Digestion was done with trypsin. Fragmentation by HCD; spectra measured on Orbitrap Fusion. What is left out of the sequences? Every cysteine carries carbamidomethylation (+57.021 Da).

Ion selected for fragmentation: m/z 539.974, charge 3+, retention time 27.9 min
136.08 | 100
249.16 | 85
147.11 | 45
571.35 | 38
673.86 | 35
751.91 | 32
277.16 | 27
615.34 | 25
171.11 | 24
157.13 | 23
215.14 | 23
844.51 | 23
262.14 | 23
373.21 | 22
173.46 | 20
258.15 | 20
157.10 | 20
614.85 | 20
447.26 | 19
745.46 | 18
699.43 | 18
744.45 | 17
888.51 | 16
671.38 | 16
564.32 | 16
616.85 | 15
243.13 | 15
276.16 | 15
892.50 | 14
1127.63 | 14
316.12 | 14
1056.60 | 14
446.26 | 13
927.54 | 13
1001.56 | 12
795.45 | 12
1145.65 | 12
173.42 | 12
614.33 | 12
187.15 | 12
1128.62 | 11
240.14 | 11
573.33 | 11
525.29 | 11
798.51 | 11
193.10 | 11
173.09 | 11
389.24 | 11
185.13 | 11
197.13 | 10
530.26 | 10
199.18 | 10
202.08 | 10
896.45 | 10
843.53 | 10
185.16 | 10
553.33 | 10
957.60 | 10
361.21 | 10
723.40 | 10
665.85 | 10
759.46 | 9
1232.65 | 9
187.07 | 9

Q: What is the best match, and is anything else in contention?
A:
1) LYLTAEEVKPIVDK (99%)

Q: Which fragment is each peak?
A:
- 136.08: immonium Y
- 147.11: y1+
- 249.16: a2+
- 262.14: y2+
- 277.16: b2+
- 361.21: y3+
- 553.33: y5-H2O+
- 564.32: y10++
- 571.35: y5+
- 614.85: y11++
- 671.38: y12++
- 699.43: y6+
- 798.51: y7+
- 927.54: y8+
- 1056.60: y9+
- 1127.63: y10+

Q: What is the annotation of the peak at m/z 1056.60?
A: The signal at m/z 1056.60 is annotated y9+: the last 9 residues (EEVKPIVDK), charge 1+.

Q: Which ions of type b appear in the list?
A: b2.